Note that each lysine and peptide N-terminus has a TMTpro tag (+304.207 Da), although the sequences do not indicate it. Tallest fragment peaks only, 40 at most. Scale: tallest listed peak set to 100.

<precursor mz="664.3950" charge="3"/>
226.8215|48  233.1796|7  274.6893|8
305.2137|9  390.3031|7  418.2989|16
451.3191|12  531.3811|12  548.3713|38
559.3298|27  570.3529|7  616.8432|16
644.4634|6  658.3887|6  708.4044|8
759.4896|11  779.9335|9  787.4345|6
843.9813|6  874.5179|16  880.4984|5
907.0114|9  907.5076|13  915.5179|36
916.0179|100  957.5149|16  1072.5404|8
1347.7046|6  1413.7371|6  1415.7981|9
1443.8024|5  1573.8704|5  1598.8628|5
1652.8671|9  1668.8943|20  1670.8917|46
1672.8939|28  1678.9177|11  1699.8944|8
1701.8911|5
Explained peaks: no assignments
Candidates, best first: not identified

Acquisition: Digestion enzyme: trypsin. Instrument | Orbitrap Fusion Lumos.